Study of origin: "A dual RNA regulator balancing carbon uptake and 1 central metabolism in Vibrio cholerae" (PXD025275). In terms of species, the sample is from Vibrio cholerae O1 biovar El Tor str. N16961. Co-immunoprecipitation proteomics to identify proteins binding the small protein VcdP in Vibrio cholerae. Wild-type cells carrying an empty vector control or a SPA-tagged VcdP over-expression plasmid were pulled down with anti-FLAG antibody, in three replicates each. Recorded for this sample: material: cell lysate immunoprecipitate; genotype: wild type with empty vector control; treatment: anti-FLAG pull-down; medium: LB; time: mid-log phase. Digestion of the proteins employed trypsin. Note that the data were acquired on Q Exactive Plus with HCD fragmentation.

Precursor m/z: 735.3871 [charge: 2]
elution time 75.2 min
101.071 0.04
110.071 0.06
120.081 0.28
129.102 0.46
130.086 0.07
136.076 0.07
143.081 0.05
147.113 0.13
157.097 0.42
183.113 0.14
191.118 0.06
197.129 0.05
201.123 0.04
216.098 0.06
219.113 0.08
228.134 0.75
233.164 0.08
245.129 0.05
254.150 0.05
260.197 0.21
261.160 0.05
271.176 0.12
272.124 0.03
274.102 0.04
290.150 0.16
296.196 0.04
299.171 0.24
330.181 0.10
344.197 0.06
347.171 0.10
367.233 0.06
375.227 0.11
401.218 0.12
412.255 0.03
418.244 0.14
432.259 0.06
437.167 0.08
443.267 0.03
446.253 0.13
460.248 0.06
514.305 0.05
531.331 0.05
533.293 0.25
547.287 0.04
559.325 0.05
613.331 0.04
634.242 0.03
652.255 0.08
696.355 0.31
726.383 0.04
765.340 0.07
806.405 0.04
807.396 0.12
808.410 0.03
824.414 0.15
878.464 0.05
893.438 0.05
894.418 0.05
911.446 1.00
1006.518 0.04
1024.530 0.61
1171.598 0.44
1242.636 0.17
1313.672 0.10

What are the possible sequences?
{"GVAAFLSQYSADLK": "99%"}

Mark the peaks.
imm(Q)	101.071
imm(F)	120.081
a2	129.102
y1-NH3	130.086
imm(Y)	136.076
int AA	143.081
y1	147.113
b2	157.097
int LS-H2O	183.113
int AF-CO	191.118
int LS	201.123
int SQ	216.098
int AF	219.113
b3	228.134
int FL-CO	233.164
y2	260.197
int FL	261.160
a4	271.176
int SAD	274.102
int AAF	290.150
b4	299.171
y3	375.227
int YSAD	437.167
a6	531.331
y5	533.293
b6	559.325
y6	696.355
p-H2O 2+	726.383
y7-H2O	806.405
y7	824.414
y8-H2O	893.438
y8-NH3	894.418
y8	911.446
y10	1171.598
y11	1242.636
y12	1313.672

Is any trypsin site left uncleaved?
The peptide contains none.

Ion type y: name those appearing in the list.
y1, y2, y3, y5, y6, y7, y8, y10, y11 and y12.

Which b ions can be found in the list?
b2, b3, b4 and b6.